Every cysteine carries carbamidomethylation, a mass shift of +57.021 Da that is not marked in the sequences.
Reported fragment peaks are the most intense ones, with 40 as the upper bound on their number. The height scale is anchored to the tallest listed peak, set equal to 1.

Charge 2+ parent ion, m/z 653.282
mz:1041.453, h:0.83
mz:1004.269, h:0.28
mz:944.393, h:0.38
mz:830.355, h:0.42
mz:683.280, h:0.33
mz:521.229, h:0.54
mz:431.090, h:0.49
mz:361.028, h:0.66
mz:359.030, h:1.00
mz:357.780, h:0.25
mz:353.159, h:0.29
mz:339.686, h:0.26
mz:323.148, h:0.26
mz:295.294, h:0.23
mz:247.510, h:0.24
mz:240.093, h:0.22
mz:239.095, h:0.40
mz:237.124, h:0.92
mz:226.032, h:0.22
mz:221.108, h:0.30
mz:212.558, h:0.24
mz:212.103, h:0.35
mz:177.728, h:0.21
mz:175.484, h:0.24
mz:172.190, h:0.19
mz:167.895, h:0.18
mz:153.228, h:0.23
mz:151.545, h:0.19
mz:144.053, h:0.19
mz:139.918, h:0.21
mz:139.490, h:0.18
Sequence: TYPNFFCDNK (90%)
Monoisotopic mass: 1304.5496 Da | Backbone bonds with an ion: 4 of 9 | From protein: Phospholipid-transporting ATPase, putative (PBANKA_1438300, A0A509B0P7) | Location: 54-63 | Measured neutral mass: 1304.549 Da
Explained peaks: 237.124 = a2, 521.229 = y8(2+), 683.280 = y5, 830.355 = y6, 944.393 = y7, 1041.453 = y8

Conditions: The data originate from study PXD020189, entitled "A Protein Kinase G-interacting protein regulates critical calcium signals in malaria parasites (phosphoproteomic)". This one is from Plasmodium berghei ANKA. Sample conditions: strain: ANKA. Protease used: trypsin. Run on Orbitrap Fusion Lumos.